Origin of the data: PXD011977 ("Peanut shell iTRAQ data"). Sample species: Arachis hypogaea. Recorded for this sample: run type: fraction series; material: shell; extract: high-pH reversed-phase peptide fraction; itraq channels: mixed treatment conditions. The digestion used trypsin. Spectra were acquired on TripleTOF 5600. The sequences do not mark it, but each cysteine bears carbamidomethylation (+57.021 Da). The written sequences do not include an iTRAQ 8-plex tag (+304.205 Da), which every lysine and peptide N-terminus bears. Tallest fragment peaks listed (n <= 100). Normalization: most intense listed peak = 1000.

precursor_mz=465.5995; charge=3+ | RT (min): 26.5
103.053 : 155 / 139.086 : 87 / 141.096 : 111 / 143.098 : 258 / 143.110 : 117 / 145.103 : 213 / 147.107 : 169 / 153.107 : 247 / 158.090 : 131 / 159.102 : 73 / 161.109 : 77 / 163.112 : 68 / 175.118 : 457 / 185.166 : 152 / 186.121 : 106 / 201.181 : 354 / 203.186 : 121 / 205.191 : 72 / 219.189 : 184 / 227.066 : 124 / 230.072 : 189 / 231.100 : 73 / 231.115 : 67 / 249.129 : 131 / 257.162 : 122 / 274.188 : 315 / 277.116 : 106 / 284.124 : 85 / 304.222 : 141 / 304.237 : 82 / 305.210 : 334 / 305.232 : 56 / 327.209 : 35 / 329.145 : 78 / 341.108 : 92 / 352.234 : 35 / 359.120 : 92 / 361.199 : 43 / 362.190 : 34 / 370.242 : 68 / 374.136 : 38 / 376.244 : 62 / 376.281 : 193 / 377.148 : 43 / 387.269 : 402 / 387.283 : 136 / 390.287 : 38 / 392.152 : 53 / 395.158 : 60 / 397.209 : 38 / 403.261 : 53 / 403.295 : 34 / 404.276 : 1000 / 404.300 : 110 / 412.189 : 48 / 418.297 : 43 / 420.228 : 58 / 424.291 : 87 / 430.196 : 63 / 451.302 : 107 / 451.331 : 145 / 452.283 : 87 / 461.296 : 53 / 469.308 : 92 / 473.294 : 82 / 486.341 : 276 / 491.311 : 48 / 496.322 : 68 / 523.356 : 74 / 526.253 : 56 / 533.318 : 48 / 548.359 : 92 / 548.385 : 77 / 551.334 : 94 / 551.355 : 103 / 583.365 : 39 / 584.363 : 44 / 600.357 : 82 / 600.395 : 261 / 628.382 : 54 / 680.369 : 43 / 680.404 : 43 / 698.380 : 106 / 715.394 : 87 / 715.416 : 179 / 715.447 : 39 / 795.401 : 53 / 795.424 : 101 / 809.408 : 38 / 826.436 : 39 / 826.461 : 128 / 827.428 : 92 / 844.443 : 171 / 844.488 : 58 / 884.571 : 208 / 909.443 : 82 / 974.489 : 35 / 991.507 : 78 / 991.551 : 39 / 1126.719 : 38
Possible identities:
- VFEDNVIVR (50%)
- VFEDNVLVR (50%)
The sequence fits with Ile and with Leu.
Identified fragments, assuming the first: y1-NH3 at 158.090, y1 at 175.118, y2-NH3 at 257.162, y2 at 274.188, DNV internal at 329.145, EDN-H2O internal at 341.108, EDN internal at 359.120, y3-NH3 at 370.242, a1 at 376.281, y3 at 387.269, b1 at 404.276, y4-NH3 at 469.308, y4 at 486.341, a2 at 523.356, b2 at 551.355, y5-NH3 at 583.365, b3 at 680.404, y6-NH3 at 698.380, y6 at 715.416, b4 at 795.424, y7-H2O at 826.436, y7-NH3 at 827.428, y7 at 844.443, y8-NH3 at 974.489, y8 at 991.507